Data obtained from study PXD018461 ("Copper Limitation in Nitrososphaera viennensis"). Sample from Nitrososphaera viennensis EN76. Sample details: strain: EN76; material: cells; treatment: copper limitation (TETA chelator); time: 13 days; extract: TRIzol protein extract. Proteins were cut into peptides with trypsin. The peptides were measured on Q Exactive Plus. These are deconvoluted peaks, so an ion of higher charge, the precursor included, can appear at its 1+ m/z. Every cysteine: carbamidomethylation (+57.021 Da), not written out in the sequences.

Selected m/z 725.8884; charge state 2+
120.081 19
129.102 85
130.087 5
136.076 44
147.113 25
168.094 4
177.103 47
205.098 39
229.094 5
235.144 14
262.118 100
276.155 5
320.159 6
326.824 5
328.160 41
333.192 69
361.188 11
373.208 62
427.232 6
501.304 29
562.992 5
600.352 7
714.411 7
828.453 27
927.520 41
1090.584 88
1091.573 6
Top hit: GFGVYVNNVKPEK
Confidence: firm
Chemical formula: C67H103N17O19
Precursor error: +0.4 ppm
Backbone bonds with an ion: 10 of 12
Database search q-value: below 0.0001
Protein: Putative UDP-glucose-hexose-1-phosphate uridylyltransferase (galT, A0A060HP03)
Protein positions: 315-327
Organism: Nitrososphaera viennensis
Order taken from the database: G1-F2, N8-V9
Fragment assignments: 147.113 y1 +K; 276.155 y2 +E; 373.208 y3 +P; 501.304 y4 +K; 714.411 y6 +NV; 828.453 y7 +N; 927.520 y8 +V; 1090.584 y9 +Y; 205.098 b2 +GF; 262.118 b3 +G; 361.188 b4 +V; 129.102 y1-H2O; 130.087 y1-NH3; 177.103 a2; 333.192 a4; 229.094 int. NN; 320.159 int. GVY; 328.160 int. VNN; 427.232 int. VNNV; 120.081 imm. F; 136.076 imm. Y